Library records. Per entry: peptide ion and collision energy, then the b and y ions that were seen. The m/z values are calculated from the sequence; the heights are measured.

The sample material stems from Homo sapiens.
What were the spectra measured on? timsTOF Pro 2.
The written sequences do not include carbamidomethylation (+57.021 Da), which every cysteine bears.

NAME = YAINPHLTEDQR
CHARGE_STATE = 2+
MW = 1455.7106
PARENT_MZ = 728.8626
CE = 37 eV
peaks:
  [235.1077,220] "b2"
  [303.1775,765] "y2"
  [348.1918,801] "b3"
  [418.2045,315] "y3"
  [462.2347,908] "b4"
  [547.2471,266] "y4"
  [559.2875,248] "b5"
  [648.2947,517] "y5"
  [696.3464,223] "b6"
  [761.3788,1000] "y6"
  [809.4305,306] "b7"
  [898.4377,226] "y7"
  [910.4781,367] "b8"
  [995.4905,908] "y8"
  [1039.5208,214] "b9"
  [1109.5334,544] "y9"
  [1154.5476,248] "b10"
  [1222.6174,165] "y10"
//

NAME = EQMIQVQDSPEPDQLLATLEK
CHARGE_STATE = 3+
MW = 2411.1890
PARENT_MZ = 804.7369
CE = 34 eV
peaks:
  [389.1489,564] "b3"
  [490.2871,354] "y4"
  [502.2330,333] "b4"
  [561.3243,403] "y5"
  [564.3190,646] "y10^2"
  [630.2916,1000] "b5"
  [674.4083,309] "y6"
  [677.3666,527] "y12^2"
  [720.8827,370] "y13^2"
  [729.3600,391] "b6"
  [787.4924,490] "y7"
  [842.4254,313] "y15^2"
  [857.4186,263] "b7"
  [915.5510,140] "y8"
  [972.4455,342] "b8"
  [1030.5779,329] "y9"
  [1059.4775,103] "b9"
  [1078.0511,407] "y19^2"
  [1127.6306,218] "y10"
  [1353.7261,255] "y12"
//

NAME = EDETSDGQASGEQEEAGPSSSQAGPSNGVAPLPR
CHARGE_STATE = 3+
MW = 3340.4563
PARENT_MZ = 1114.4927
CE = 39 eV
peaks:
  [385.2558,625] "y3"
  [482.3085,458] "y4"
  [504.2853,156] "y10^2"
  [553.3456,406] "y5"
  [568.3146,1000] "y12^2"
  [652.4141,537] "y6"
  [677.2261,312] "b6"
  [734.2475,495] "b7"
  [811.4183,588] "y17^2"
  [862.3061,411] "b8"
  [875.4476,901] "y19^2"
  [933.3432,422] "b9"
  [1007.5632,500] "y10"
  [1020.3752,729] "b10"
  [1064.5847,266] "y11"
  [1135.6218,615] "y12"
  [1206.4393,234] "b12"
  [1240.5861,474] "y26^2"
  [1463.5405,214] "b14"
//

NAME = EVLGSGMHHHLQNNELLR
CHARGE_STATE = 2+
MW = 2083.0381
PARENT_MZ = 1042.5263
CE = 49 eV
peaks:
  [758.4155,710] "y6"
  [811.3767,650] "b8"
  [886.4741,1000] "y7"
  [948.4356,630] "b9"
  [1136.6171,970] "y9"
//

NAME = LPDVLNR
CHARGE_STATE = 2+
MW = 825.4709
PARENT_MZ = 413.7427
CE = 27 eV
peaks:
  [289.1619,247] "y2"
  [402.2459,297] "y3"
  [501.3144,1000] "y4"
  [538.3235,256] "b5"
  [616.3413,666] "y5"
  [713.3940,641] "y6"
//

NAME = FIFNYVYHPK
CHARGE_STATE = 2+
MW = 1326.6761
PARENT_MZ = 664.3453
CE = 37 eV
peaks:
  [381.2245,1000] "y3"
  [544.2878,683] "y4"
  [643.3562,338] "y5"
  [685.3344,232] "b5"
  [806.4196,310] "y6"
  [920.4625,570] "y7"
  [1067.5309,497] "y8"
//

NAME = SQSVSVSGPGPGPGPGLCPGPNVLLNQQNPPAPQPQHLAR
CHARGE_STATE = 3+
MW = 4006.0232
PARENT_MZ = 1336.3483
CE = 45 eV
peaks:
  [303.1299,694] "b3"
  [402.1983,679] "b4"
  [496.2990,746] "y4"
  [588.2988,545] "b6"
  [606.3358,597] "y11^2"
  [732.3522,321] "b8"
  [848.4373,1000] "y15^2"
  [886.4265,284] "b10"
  [946.5217,716] "y8"
  [1330.1979,418] "y24^2"
  [1348.6492,679] "b16"
  [1561.3092,806] "y30^2"
  [1581.8245,172] "y14"
//

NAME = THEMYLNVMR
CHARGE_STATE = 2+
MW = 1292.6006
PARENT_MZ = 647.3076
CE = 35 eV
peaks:
  [368.1565,538] "b3"
  [499.1970,481] "b4"
  [519.2708,646] "y4"
  [632.3549,278] "y5"
  [662.2603,241] "b5"
  [795.4182,387] "y6"
  [889.3873,231] "b7"
  [926.4587,1000] "y7"
  [1055.5012,443] "y8"
  [1192.5602,368] "y9"
//

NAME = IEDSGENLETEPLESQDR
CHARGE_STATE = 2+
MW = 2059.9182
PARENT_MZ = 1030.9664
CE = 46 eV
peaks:
  [418.2045,277] "y3"
  [445.1929,251] "b4"
  [502.2144,215] "b5"
  [505.2365,380] "y4"
  [631.2570,438] "b6"
  [634.2791,221] "y5"
  [745.2999,235] "b7"
  [747.3632,196] "y6"
  [844.4159,1000] "y7"
  [858.3840,330] "b8"
  [973.4585,394] "y8"
  [987.4266,134] "b9"
  [1074.5062,749] "y9"
  [1088.4742,198] "b10"
  [1203.5488,293] "y10"
  [1217.5168,137] "b11"
  [1316.6328,218] "y11"
  [1430.6758,123] "y12"
//

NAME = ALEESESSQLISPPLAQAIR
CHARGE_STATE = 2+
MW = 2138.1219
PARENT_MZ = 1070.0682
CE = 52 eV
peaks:
  [314.1711,848] "b3"
  [359.2401,528] "y3"
  [443.2137,725] "b4"
  [558.3358,270] "y5"
  [659.2883,427] "b6"
  [671.4199,371] "y6"
  [746.3203,551] "b7"
  [768.4727,365] "y7"
  [833.3523,494] "b8"
  [865.5254,753] "y8"
  [952.5574,1000] "y9"
  [961.4109,214] "b9"
  [1065.6415,315] "y10"
  [1074.4950,534] "b10"
  [1178.7256,416] "y11"
  [1187.5790,421] "b11"
  [1274.6111,500] "b12"
  [1306.7842,292] "y12"
  [1393.8162,141] "y13"
//

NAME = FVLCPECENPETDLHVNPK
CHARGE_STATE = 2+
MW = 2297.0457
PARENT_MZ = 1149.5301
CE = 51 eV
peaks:
  [358.2085,293] "y3"
  [360.2282,677] "b3"
  [457.2769,896] "y4"
  [520.2588,1000] "b4"
  [594.3358,652] "y5"
  [707.4199,144] "y6"
  [746.3542,577] "b6"
  [822.4468,522] "y7"
  [923.4945,303] "y8"
  [1035.4274,448] "b8"
  [1052.5371,174] "y9"
  [1149.4703,139] "b9"
  [1149.5898,214] "y10"
  [1263.6328,483] "y11"
//

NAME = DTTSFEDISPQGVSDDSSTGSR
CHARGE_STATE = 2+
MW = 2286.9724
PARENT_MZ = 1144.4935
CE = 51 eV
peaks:
  [420.2201,285] "y4"
  [507.2521,317] "y5"
  [594.2842,252] "y6"
  [681.2726,244] "b6"
  [796.2996,264] "b7"
  [824.3381,504] "y8"
  [909.3836,390] "b8"
  [911.3701,219] "y9"
  [996.4156,1000] "b9"
  [1067.4600,415] "y11"
  [1278.5485,431] "b12"
  [1292.5713,130] "y13"
  [1377.6168,268] "b13"
  [1379.6034,256] "y14"
//

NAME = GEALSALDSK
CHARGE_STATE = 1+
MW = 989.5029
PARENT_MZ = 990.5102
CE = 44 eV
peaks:
  [349.1718,579] "y3"
  [529.2617,538] "b6"
  [533.2930,1000] "y5"
  [620.3250,421] "y6"
  [642.3457,409] "b7"
  [733.4091,585] "y7"
  [757.3727,749] "b8"
  [804.4462,842] "y8"
  [844.4047,491] "b9"
//

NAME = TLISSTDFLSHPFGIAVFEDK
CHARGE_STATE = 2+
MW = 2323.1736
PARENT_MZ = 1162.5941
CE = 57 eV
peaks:
  [538.2507,1000] "y4"
  [708.3563,908] "y6"
  [865.4302,803] "b8"
  [878.4618,704] "y8"
  [978.5142,605] "b9"
  [1122.5830,671] "y10"
  [1202.6052,631] "b11"
  [1346.6740,362] "y12"
//